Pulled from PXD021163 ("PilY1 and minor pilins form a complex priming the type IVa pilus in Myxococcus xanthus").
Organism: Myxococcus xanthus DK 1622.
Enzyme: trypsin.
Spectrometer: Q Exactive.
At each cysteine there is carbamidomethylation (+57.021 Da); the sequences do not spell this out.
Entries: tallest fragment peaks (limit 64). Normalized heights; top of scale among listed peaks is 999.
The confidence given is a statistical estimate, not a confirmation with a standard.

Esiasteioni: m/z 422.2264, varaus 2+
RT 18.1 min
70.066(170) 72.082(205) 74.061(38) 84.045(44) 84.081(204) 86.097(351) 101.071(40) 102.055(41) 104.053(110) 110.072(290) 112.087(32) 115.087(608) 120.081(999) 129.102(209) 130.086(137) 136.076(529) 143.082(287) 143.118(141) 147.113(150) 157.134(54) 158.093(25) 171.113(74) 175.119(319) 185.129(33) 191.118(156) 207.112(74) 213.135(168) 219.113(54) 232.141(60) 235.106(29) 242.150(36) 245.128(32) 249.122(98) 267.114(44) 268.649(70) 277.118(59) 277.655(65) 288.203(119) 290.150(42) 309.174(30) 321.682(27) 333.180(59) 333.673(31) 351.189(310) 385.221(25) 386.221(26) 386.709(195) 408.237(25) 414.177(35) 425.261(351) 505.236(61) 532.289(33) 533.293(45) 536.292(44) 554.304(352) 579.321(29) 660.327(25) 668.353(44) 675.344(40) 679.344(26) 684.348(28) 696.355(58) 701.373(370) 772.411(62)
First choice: AAFEHLR - 99%
PTMs: none; Formula: C38H58N12O10; Error: -1.9 ppm; Cleavages seen: 6 of 6; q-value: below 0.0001; From protein: Oxidoreductase, short chain dehydrogenase/reductase family (MXAN_5838, Q1D048); Residues: 130-136; Protein's organism: Myxococcus xanthus; Order taken from the database: none
Fragment ions:
175.119 → y1
288.203 → y2
425.261 → y3
554.304 → y4
277.655 → y4++
701.373 → y5
351.189 → y5++
772.411 → y6
386.709 → y6++
143.082 → b2
290.150 → b3
158.093 → y1-NH3
408.237 → y3-NH3
536.292 → y4-H2O
268.649 → y4-H2O++
684.348 → y5-NH3
115.087 → a2
191.118 → internal AF-CO
219.113 → internal AF
249.122 → internal FE-CO
277.118 → internal FE
414.177 → internal FEH
84.045 → immonium E-H2O
86.097 → immonium L/I
102.055 → immonium E
110.072 → immonium H
112.087 → immonium R-NH3
120.081 → immonium F